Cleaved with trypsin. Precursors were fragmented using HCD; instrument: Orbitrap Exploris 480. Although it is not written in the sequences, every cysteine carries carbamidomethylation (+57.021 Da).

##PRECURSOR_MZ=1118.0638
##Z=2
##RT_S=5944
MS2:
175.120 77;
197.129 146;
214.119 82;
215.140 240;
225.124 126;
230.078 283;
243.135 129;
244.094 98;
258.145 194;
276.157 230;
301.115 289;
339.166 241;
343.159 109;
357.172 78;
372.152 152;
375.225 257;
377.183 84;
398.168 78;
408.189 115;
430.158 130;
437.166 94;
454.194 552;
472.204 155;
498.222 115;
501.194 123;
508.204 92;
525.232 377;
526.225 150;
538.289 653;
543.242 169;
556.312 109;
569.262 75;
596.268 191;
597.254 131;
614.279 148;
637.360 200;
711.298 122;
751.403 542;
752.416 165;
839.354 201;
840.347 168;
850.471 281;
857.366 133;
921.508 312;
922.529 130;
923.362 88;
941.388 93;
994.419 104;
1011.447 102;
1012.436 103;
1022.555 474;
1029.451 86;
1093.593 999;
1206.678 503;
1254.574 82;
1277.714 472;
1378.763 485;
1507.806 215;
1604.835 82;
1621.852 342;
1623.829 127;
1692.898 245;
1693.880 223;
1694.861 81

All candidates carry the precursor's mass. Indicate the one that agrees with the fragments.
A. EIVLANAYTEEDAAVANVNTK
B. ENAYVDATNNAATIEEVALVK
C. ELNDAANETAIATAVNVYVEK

C (ELNDAANETAIATAVNVYVEK). Counting the matched b and y ions gives 1 for A, 1 for B and 21 for C.

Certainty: 99%
Fragment matches:
* 214.119 = VN internal
* 215.140 = a2
* 225.124 = b2-H2O
* 230.078 = ND internal
* 243.135 = b2
* 244.094 = NE internal
* 258.145 = y2-H2O
* 276.157 = y2
* 301.115 = NDA internal
* 339.166 = b3-H2O
* 372.152 = NDAA internal
* 375.225 = y3
* 377.183 = NVY internal
* 454.194 = b4-H2O
* 472.204 = b4
* 525.232 = b5-H2O
* 538.289 = y4
* 543.242 = b5
* 596.268 = b6-H2O
* 597.254 = b6-NH3
* 614.279 = b6
* 637.360 = y5
* 711.298 = b7-NH3
* 751.403 = y6
* 839.354 = b8-H2O
* 840.347 = b8-NH3
* 850.471 = y7
* 857.366 = b8
* 921.508 = y8
* 941.388 = b9-NH3
* 1011.447 = b10-H2O
* 1022.555 = y9
* 1029.451 = b10
* 1093.593 = y10
* 1206.678 = y11
* 1277.714 = y12
* 1378.763 = y13
* 1507.806 = y14
* 1604.835 = y15-NH3
* 1621.852 = y15
* 1692.898 = y16